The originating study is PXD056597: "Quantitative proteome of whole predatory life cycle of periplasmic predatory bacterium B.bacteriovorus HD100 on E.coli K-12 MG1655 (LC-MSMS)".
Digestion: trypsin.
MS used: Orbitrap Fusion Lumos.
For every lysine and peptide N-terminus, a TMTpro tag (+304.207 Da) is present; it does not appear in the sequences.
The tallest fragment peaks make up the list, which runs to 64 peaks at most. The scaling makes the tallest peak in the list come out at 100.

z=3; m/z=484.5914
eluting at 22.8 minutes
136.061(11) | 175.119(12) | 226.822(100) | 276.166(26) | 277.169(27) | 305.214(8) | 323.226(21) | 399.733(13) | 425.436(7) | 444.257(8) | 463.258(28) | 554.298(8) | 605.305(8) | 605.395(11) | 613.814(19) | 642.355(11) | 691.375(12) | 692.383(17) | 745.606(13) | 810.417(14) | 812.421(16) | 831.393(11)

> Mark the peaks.
175.119 y1, 276.166 y2, 305.214 cleaved tag, 399.733 y7²⁺, 444.257 y4, 463.258 p-CH4SO³⁺, 642.355 y6, 810.417 b4

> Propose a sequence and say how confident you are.
1. SM(+15.99)DRPTPATR (99%)

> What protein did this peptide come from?
Putative membrane protein (Bd2826, Q6MJF2), residues 300 to 309.

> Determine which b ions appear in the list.
b4.